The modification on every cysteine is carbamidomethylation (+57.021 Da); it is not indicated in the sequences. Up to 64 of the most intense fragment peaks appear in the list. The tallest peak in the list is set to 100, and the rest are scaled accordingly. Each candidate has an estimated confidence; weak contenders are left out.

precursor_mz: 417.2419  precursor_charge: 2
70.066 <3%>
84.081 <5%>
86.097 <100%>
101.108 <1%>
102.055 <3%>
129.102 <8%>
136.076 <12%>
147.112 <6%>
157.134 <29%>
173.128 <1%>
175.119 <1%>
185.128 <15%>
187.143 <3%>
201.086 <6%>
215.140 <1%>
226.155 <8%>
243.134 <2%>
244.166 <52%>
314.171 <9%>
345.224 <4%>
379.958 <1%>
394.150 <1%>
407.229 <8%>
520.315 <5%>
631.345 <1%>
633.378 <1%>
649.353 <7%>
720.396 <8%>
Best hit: LAELYPK
Probability correct: 0.99
Modifications: none
Chemical formula: C40H64N8O11
Precursor mass error: -0.2 ppm
Share of listed intensity explained: 96%
Bonds covered: 6 of 6
Protein match: 50S ribosomal protein L15 (rplO, A0ACD4B4E9)
Protein positions: 149-155
Neutral mass: 832.469 Da
Residues the ladder does not order: none
Annotated peaks: 147.11 y1; 244.17 y2; 407.23 y3; 520.32 y4; 649.35 y5; 720.40 y6; 185.13 b2; 314.17 b3; 129.10 y1-H2O; 226.16 y2-H2O; 631.35 y5-H2O; 157.13 a2; 201.09 internal AE; 215.14 internal EL-CO; 243.13 internal EL; 70.07 immonium P; 84.08 immonium K-NH3; 86.10 immonium L/I; 101.11 immonium K; 102.06 immonium E; 136.08 immonium Y

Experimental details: Sample species: Microbacterium sp. Recorded for this sample: strain: HG3. Proteins were cut into peptides with trypsin. The peptides were measured on Q Exactive HF.